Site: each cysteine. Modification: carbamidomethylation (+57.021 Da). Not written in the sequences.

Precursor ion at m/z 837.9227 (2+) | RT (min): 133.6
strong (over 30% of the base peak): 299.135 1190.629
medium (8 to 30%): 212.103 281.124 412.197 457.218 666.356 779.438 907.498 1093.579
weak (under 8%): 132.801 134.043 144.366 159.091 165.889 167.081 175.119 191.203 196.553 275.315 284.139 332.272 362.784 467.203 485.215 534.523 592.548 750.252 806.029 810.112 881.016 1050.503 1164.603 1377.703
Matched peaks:
  1190.629 y9
  299.135 b3
  212.103 b2
  779.438 y6
  666.356 y5
  907.498 y7
  1093.579 y8
  281.124 b3-H2O
  457.218 a4
  412.197 internal PWQ
  159.091 immonium W
  467.203 b4-H2O
  284.139 internal WP
  485.215 b4
  175.119 y1
Candidate: PNSWPWQISLQYR
Confidence: 0.99
Modified residues: none
Molecular formula: C79H111N21O20
Share of listed intensity explained: 80%
Backbone bonds with an ion: 8 of 12
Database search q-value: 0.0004
Species: Sparus aurata
Observed mass: 1673.831 Da
Order not shown by the fragments: P1-N2, S9-Y12

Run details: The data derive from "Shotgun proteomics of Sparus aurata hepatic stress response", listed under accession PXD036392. Source organism: Sparus aurata. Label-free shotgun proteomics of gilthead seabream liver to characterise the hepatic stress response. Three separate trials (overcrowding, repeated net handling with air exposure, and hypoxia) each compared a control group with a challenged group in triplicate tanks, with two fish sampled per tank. Conditions of this sample: material: liver; trial: hypoxia; time: 48 h. The sample was digested using trypsin. Mass spectrometer used: Q Exactive.